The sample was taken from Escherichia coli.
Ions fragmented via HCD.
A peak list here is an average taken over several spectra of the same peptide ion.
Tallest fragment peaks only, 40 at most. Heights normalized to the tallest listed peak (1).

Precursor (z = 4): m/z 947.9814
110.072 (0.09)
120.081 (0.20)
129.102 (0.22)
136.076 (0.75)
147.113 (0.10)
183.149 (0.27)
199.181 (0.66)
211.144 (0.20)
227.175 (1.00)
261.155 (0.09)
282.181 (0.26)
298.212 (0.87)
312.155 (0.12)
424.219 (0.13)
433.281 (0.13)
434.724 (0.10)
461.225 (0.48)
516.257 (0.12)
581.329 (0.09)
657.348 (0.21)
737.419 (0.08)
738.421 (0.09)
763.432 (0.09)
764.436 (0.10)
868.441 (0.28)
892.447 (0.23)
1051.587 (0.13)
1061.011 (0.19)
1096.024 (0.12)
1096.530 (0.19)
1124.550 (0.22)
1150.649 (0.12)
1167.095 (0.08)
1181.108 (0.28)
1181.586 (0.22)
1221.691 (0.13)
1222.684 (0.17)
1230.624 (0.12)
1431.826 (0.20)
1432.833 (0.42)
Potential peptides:
- MREIADSIGAYLFVDMAHVAGLVAAGVYPNPVPHAH | 60%
Explained peaks: 110.072 (imm. H); 120.081 (imm. F); 136.076 (imm. Y); 424.219 (int. YLF); 434.724 (y8 2+); 461.225 (y4); 516.257 (y9 2+); 657.348 (y6); 868.441 (y8); 1124.550 (b21 2+); 1230.624 (b23 2+)